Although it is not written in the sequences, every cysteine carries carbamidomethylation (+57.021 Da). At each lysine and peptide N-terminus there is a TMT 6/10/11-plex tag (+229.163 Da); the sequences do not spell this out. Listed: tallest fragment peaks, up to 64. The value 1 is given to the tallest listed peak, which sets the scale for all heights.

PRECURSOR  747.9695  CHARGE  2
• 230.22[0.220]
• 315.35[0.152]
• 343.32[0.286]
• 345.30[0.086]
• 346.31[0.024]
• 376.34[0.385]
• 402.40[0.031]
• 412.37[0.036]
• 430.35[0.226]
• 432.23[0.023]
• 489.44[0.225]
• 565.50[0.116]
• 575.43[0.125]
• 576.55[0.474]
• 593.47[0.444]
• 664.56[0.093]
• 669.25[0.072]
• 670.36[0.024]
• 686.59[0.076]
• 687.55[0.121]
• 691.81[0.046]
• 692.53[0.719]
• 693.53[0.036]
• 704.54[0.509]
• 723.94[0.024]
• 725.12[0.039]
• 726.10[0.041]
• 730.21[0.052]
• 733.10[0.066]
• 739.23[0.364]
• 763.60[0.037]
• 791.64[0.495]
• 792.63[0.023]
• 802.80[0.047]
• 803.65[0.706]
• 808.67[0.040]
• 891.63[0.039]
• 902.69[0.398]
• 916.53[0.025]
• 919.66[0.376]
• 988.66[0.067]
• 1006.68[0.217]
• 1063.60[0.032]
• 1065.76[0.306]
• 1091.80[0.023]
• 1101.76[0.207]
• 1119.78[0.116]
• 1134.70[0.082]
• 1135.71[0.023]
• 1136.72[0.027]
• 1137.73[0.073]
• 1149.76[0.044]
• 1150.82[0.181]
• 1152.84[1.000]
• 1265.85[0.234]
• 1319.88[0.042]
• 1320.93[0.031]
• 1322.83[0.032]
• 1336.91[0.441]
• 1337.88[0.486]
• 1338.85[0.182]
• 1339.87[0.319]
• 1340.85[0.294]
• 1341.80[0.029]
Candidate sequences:
#1 ISYVVQSLK, 99%
Mods: only the fixed ones | Matched intensity: 72% | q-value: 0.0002 | From protein: Ubiquitin carboxyl-terminal hydrolase 1 (USP1, O94782) | Location: 733-741
Explained peaks:
y1	376.34
y2	489.44
y3	576.55
y4	704.54
y5	803.65
y6	902.69
y7	1065.76
y8	1152.84
b1	343.32
b2	430.35
b3	593.47
b4	692.53
b5	791.64
b6	919.66
b7	1006.68
b8	1119.78
y4-H2O	686.59
y4-NH3	687.55
y8-H2O	1134.70
b2-H2O	412.37
b3-H2O	575.43
b7-H2O	988.66
b8-H2O	1101.76
a1	315.35
a3	565.50
a4	664.56
a5	763.60
a6	891.63
a8	1091.80
parent-H2O++	739.23
b4 iso1	693.53
b5 iso1	792.63

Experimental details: Sampled organism(s): Homo sapiens. The sample: run type: fraction series; strain: Jurkat; material: cells; health: T-cell acute lymphoblastic leukemia cell line; time: 4 hours; tmt channels: vehicle (DMSO) x3, ALV1 1 µM, ALV2 1 µM; fraction: 16. Digestion was done with trypsin. Fragmentation by CID; spectra measured on Orbitrap Fusion Lumos. Fragments were measured at unit resolution, so match them within 0.5 m/z.